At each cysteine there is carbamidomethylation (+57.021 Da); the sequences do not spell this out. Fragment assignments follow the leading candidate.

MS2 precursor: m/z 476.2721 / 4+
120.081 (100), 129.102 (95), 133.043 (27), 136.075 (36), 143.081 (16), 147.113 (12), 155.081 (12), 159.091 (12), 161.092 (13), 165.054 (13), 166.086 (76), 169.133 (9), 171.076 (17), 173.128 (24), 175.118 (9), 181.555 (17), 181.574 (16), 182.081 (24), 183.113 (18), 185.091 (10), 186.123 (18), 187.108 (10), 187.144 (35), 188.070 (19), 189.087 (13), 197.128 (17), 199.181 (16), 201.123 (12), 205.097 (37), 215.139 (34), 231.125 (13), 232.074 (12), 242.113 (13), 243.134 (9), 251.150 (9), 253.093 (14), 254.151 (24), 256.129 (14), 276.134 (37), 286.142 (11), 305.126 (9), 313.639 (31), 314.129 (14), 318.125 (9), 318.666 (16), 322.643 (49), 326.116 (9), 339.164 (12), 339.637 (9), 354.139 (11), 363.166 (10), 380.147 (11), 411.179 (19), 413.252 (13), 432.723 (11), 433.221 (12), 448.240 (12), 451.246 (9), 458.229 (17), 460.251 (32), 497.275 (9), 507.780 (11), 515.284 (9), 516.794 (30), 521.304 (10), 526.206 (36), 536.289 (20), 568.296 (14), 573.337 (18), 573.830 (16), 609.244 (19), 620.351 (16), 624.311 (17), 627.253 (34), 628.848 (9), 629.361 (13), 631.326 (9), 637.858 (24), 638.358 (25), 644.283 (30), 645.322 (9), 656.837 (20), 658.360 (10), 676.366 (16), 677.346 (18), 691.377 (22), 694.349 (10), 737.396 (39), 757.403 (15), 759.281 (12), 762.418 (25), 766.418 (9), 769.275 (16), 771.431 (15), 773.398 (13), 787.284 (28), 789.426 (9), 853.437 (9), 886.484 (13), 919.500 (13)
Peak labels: 147.113 [y1+ +K] | 183.113 [y5+++] | 919.500 [y8+ +TDR] | 460.251 [y8++] | 516.794 [y9++ +I] | 573.337 [y10++ +I] | 637.858 [y11++ +E] | 186.123 [b2+ +GK] | 515.284 [b5+ +IDT] | 757.403 [b7+ +IE] | 129.102 [y1-H2O+] | 451.246 [y8-H2O++] | 628.848 [y11-H2O++] | 497.275 [b5-H2O+] | 638.358 [y11++ 13C]
Proposed peptide: GKIDTIEIITDRQSGKK
Estimated probability: 90%
Bond coverage: 8 of 16
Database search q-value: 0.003
Source protein: Heterogeneous nuclear ribonucleoproteins A2/B1 (HNRNPA2B1, P22626)
Position in protein: 136-152
Organism: Homo sapiens
Termini: one end was not made by the enzyme

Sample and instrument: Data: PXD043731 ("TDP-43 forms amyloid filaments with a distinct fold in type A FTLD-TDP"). The sample under study is from Homo sapiens. Proteins were cut into peptides with chymotrypsin. The measurements used Orbitrap Eclipse as the mass spectrometer and HCD for fragmentation.